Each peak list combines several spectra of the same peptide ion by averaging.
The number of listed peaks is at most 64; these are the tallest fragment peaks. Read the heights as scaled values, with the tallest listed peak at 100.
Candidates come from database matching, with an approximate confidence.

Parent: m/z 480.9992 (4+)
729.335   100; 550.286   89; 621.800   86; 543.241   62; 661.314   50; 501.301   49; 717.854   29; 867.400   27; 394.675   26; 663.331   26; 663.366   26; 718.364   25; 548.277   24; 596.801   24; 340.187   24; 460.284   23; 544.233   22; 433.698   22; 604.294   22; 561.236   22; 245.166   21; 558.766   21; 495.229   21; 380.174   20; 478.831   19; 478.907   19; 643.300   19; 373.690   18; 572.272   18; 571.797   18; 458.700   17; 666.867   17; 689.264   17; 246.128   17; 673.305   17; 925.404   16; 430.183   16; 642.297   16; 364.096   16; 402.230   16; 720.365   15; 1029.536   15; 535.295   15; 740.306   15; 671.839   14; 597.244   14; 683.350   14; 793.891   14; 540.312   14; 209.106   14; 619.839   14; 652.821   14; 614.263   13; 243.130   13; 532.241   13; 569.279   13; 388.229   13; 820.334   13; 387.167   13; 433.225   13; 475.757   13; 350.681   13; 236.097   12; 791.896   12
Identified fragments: b2+ = 243.130; y7++ = 433.698; y12+++ = 478.907; y4+ = 543.241; y10++ = 604.294; y5+ = 642.297; y11++ = 661.314; y12++ = 717.854; y12++ isotope = 718.364; y6+ = 729.335
Shortlist:
1. EIPFLNIDLHSVHC(cam)AR - 0.99
PTMs: carbamidomethylation on C14
Elemental formula: C85H133N25O24S
Cleavages seen: 8 of 15

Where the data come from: The material is from Zea mays. The fragmentation method was CID.